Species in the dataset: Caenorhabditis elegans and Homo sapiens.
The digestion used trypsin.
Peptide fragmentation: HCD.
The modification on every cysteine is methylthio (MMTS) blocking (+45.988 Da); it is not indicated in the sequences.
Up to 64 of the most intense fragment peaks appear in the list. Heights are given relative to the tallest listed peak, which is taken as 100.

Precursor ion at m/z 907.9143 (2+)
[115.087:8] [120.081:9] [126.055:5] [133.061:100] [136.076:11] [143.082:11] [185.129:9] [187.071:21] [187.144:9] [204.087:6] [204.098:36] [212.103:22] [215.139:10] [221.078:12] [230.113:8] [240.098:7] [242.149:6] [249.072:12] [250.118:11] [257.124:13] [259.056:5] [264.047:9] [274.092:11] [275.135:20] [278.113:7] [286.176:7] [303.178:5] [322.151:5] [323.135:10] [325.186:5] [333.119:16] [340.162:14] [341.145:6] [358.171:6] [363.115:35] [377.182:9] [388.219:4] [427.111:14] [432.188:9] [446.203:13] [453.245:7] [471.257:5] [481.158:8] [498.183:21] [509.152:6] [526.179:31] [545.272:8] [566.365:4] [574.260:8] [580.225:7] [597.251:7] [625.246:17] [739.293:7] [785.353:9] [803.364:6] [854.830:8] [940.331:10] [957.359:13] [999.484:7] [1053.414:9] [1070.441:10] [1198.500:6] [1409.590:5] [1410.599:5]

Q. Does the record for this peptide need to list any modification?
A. Yes. Modification entry: dioxidation on W7.

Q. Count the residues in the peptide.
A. Number of residues: 15.

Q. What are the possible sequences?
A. VCNYVNW(+31.99)IQQTIAAN [very likely, 90%]

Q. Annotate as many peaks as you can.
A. 133.061 is y1; 204.098 is y2; 275.135 is y3; 388.219 is y4; 249.072 is b2; 363.115 is b3; 526.179 is b4; 625.246 is b5; 739.293 is b6; 957.359 is b7; 1070.441 is b8; 1198.500 is b9; 187.071 is y2-NH3; 257.124 is y3-H2O; 471.257 is y5-H2O; 509.152 is b4-NH3; 940.331 is b7-NH3; 1053.414 is b8-NH3; 1409.590 is b11-H2O; 221.078 is a2; 498.183 is a4; 597.251 is a5; 115.087 is AA-CO internal; 143.082 is AA internal; 185.129 is IA internal; 187.144 is TI-CO internal; 212.103 is QT-H2O internal; 215.139 is TI internal; 230.113 is QT internal; 242.149 is IQ internal; 250.118 is NY-CO internal; 264.047 is CN internal; 278.113 is NY internal; 286.176 is TIA internal; 333.119 is NW(+31.99) internal; 340.162 is QQT-H2O internal; 358.171 is QQT internal; 377.182 is NYV internal; 427.111 is CNY internal; 432.188 is VNW(+31.99) internal; 446.203 is NW(+31.99)I internal; 545.272 is VNW(+31.99)I internal; 574.260 is NW(+31.99)IQ internal; 136.076 is immonium Y; 1410.599 is b11-H2O+i

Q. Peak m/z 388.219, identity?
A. The peak at m/z 388.219 is the ion y4, which here means the last 4 residues (IAAN), charge 1+.

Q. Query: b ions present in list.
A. b2, b3, b4, b5, b6, b7, b8 and b9.

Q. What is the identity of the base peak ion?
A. Ion: y1. m/z: 133.061. Corresponds to the last residue (N), charge 1+.

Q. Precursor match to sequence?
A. By calculation the m/z is 907.9136, which means an error of +0.7 ppm.